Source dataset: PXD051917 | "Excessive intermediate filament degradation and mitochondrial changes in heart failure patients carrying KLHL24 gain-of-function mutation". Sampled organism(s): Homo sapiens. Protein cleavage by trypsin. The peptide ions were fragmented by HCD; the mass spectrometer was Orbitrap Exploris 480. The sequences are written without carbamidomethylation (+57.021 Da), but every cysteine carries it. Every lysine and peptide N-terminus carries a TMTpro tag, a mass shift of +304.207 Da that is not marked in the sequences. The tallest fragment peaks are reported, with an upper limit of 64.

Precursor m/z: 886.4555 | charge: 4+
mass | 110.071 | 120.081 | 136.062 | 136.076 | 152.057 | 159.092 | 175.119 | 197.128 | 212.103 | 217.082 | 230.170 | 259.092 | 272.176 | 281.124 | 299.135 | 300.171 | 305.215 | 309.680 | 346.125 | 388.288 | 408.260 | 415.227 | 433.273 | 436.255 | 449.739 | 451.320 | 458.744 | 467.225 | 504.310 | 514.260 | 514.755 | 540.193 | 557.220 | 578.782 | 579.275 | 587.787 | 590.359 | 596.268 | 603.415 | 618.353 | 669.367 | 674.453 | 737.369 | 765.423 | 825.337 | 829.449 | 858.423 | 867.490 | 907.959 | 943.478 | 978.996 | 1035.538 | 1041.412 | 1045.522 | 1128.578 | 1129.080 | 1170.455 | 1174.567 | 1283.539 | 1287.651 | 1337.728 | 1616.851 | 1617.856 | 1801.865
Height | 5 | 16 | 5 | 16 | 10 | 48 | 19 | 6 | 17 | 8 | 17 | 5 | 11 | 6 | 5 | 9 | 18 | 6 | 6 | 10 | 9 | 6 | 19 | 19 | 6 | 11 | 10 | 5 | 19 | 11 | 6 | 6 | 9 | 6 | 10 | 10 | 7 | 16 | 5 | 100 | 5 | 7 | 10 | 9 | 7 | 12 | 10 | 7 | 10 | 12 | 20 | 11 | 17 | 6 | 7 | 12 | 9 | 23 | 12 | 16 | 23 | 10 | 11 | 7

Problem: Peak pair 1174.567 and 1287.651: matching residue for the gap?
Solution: The spacing comes out at 113.084. That corresponds to leucine or isoleucine (L/I), residue mass 113.084.

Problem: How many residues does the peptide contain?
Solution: Residues: 25.

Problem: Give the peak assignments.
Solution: {"y1 +R": 175.119, "y3 +YE": 467.225, "y4 +E": 596.268, "y6 +ND": 825.337, "y8 +SE": 1041.412, "y9 +E": 1170.455, "y10 +L": 1283.539, "y11 2+ +K": 858.423, "y12 2+ +V": 907.959, "y13 2+ +A": 943.478, "y14 2+ +A": 978.996, "y15 2+ +L": 1035.538, "y16 2+ +W": 1128.578, "b1 +Q": 433.273, "b2 +A": 504.310, "b3 +N": 618.353, "b5 +PN": 829.449, "b7 +SE": 1045.522, "b8 +E": 1174.567, "b9 +I": 1287.651, "a3": 590.359, "int NP": 212.103, "int SE": 217.082, "int EE": 259.092, "int IW-CO": 272.176, "int PNS-H2O": 281.124, "int PNS": 299.135, "int IW": 300.171, "int SEE": 346.125, "int PNSEE": 557.220, "int AVK": 603.415, "int AAVK": 674.453, "imm. Y": 136.076, "imm. W": 159.092, "intact tag": 305.215, "y16 2+ M+1": 1129.080}

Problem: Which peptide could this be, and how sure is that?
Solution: QANPNSEEIWLAAVKLESENDEYER (confidence 0.99)

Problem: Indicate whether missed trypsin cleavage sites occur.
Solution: 1 left uncut: after K15.